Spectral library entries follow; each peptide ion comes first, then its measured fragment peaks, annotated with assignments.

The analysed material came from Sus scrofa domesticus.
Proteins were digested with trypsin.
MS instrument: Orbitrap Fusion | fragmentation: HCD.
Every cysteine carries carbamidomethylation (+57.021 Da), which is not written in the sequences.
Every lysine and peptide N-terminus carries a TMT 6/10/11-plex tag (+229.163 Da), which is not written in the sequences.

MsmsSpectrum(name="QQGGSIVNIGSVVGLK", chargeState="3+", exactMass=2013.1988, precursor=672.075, peaks=[(110.071,16),(120.080,13),(136.075,9),(159.112,5),(167.092,28),(173.488,31),(173.498,36),(175.118,7),(183.076,5),(200.139,11,"int. NI-CO"),(214.118,15,"int. VN"),(226.117,6),(228.134,12,"int. NI"),(230.170,45,"tag ion"),(240.133,8),(248.180,17),(269.149,7),(272.158,5),(276.166,6),(297.143,5),(301.242,5),(329.238,7),(330.186,5),(335.178,7),(354.177,5),(358.229,5,"b1+"),(369.175,5),(376.275,66,"y1+"),(377.723,6),(386.727,7),(391.721,10),(400.727,7),(442.323,6),(450.260,12),(489.360,35,"y2+"),(499.343,5),(505.317,5),(518.292,5),(545.375,5),(546.380,100,"y3+"),(558.390,5),(563.823,13),(600.330,9,"b4+"),(645.448,73,"y4+"),(655.348,5),(659.364,12,"a5+"),(669.351,25,"b5-H2O+"),(687.360,58,"b5+"),(744.515,8,"y5+"),(772.449,11,"a6+"),(782.433,13,"b6-H2O+"),(800.445,87,"b6+"),(831.547,9,"y6+"),(835.476,8),(836.478,14),(838.394,8),(844.481,5),(846.424,5),(888.568,25,"y7+"),(899.514,42,"b7+"),(949.565,5),(1013.555,53,"b8+"),(1020.597,7),(1252.678,9,"b11-H2O+")])
Estimated probability: 0.99

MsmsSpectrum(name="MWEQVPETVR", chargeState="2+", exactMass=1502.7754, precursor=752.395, peaks=[(101.071,6,"immonium Q"),(110.071,15),(116.070,4),(120.081,5),(136.076,8),(158.092,8,"y1-NH3+"),(167.092,10),(173.128,6,"int. TV-CO"),(173.149,4),(173.489,13),(173.499,7),(175.119,41,"y1+"),(176.159,6),(186.153,5),(188.159,6),(201.123,6,"int. TV"),(227.102,9,"int. PE"),(230.170,100,"tag ion"),(248.180,28),(257.161,4,"y2-NH3+"),(310.139,7,"int. PET-H2O"),(328.150,9,"int. PET"),(333.215,17,"a1+"),(343.254,4),(358.208,5,"y3-NH3+"),(361.210,28,"b1+"),(363.228,5),(365.238,4),(375.235,14,"y3+"),(376.275,22),(418.744,10),(482.774,6),(491.288,4),(519.295,5,"a2+"),(546.804,6),(547.290,11,"b2+"),(561.271,4),(571.364,10),(577.351,5),(584.303,12,"y5-NH3+"),(601.329,19,"y5+"),(605.382,4),(648.336,5,"a3+"),(653.841,4),(676.331,20,"b3+"),(693.354,4),(700.399,6,"y6+"),(708.422,8),(719.902,4),(720.407,6),(743.387,4,"precursor-H2O++"),(776.394,7,"a4+"),(804.388,36,"b4+"),(811.432,4,"y7-NH3+"),(828.455,12,"y7+"),(836.473,6),(875.464,6,"a5+"),(903.457,25,"b5+"),(957.497,10,"y8+"),(1143.574,17,"y9+"),(1274.615,6),(1345.648,21),(1348.659,10),(1349.661,12)])
Estimated probability: 0.99

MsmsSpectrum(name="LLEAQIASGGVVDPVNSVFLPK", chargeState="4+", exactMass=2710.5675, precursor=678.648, peaks=[(101.071,3,"immonium Q"),(120.080,14,"immonium F"),(136.075,4),(169.133,9,"int. PV-CO"),(173.491,23),(173.500,5),(197.128,7,"int. PV"),(200.102,3,"int. AQ"),(202.081,6,"int. NS"),(230.169,16,"tag ion"),(233.164,4),(237.167,11,"y2++"),(263.138,12),(273.155,5),(283.139,4,"int. VNS-H2O"),(301.150,6,"int. VNS"),(311.170,8,"int. PVN"),(312.154,5,"int. VDP"),(328.712,10),(337.225,3),(343.253,6,"b1+"),(376.275,19,"y1+"),(380.192,6),(392.741,6),(398.203,6,"int. PVNS"),(433.296,4),(449.283,8),(456.337,7,"b2+"),(472.323,4),(473.327,100,"y2+"),(479.259,2),(484.801,4),(539.329,3),(557.386,3,"a3+"),(571.364,4),(576.334,3),(585.380,28,"b3+"),(586.411,8,"y3+"),(619.371,4),(636.380,6),(656.416,19,"b4+"),(660.338,5),(673.443,7),(693.402,9),(733.479,22,"y4+"),(756.476,7,"a5+"),(765.432,6),(766.466,2,"b5-H2O+"),(784.474,72,"b5+"),(789.482,3),(806.484,6),(832.548,3,"y5+"),(871.470,12),(896.471,4),(897.558,12,"b6+"),(919.574,5,"y6+"),(965.493,10),(968.593,8,"b7+"),(970.537,5),(983.502,8),(1033.621,3,"y7+"),(1078.577,3),(1117.603,5),(1169.669,5,"b10+")])
Estimated probability: 0.99

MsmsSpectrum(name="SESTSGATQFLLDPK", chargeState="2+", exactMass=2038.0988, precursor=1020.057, peaks=[(173.149,1),(173.486,1),(173.496,6),(176.159,2),(188.159,1),(230.170,23,"tag ion"),(248.180,1),(289.207,1,"a1+"),(313.243,1),(316.201,1),(317.202,4,"b1+"),(318.211,1),(376.275,8,"y1+"),(386.260,2),(418.250,2,"a2+"),(446.244,6,"b2+"),(455.318,1,"y2-H2O+"),(472.325,4),(473.297,1),(473.328,100,"y2+"),(475.736,1),(505.281,1,"a3+"),(507.821,2),(533.276,4,"b3+"),(560.323,1),(588.355,4,"y3+"),(606.327,1,"a4+"),(620.868,2),(634.324,4,"b4+"),(669.396,1),(693.362,2,"a5+"),(701.437,2,"y4+"),(704.930,1),(705.433,2),(718.931,1),(721.355,4,"b5+"),(778.377,5,"b6+"),(814.522,2,"y5+"),(821.418,3,"a7+"),(849.414,8,"b7+"),(932.452,1,"b8-H2O+"),(950.461,4,"b8+"),(961.591,1,"y6+"),(967.486,1),(1011.049,2,"precursor-H2O++"),(1050.525,1,"a9+"),(1060.510,2,"b9-H2O+"),(1078.519,5,"b9+"),(1197.584,1),(1225.586,4,"b10+"),(1338.669,2,"b11+"),(1451.749,1,"b12+"),(1566.778,5,"b13+")])
Estimated probability: 0.99

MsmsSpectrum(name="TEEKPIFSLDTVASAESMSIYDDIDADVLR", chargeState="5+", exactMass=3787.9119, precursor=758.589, peaks=[(120.081,26,"immonium F"),(136.075,48,"immonium Y"),(159.076,12,"int. AS"),(173.128,24,"int. SL-CO"),(173.487,9),(173.497,26),(175.119,30,"y1+"),(183.149,7),(199.071,12),(201.069,7),(201.086,8,"int. AE"),(201.123,18,"int. SL"),(229.118,8,"int. LD"),(230.170,25,"tag ion"),(235.107,7,"int. FS"),(248.180,7),(270.108,8,"int. SAE-H2O"),(279.097,7,"int. YD"),(288.101,10),(288.119,11,"int. SAE"),(288.203,10,"y2+"),(302.098,9,"int. DAD"),(376.275,29),(387.271,37,"y3+"),(394.124,13,"int. YDD"),(459.786,7),(473.784,51,"b4++"),(502.298,14,"y4+"),(505.318,26),(522.311,7,"b5++"),(564.855,20),(573.335,42,"y5+"),(573.990,8),(578.852,62,"b6++"),(591.677,8),(618.402,7),(638.388,10),(652.386,52,"b7++"),(666.347,8),(681.904,9),(686.897,30,"b8-H2O++"),(688.361,66,"y6+"),(695.902,51,"b8++"),(705.435,8),(738.446,11),(752.443,18,"b9++"),(752.945,22,"b9++ isotope"),(765.415,9),(801.446,23,"y7+"),(809.455,7),(809.957,100,"b10++"),(836.452,10),(838.471,15),(851.475,68,"b11-H2O++"),(860.480,53,"b11++"),(901.010,12,"b12-H2O++"),(910.015,21,"b12++"),(916.472,23,"y8+"),(945.533,15,"b13++"),(980.043,15,"b14-H2O++"),(989.549,8),(1031.498,27,"y9+"),(1064.562,7),(1194.561,25,"y10+")])
Estimated probability: 0.99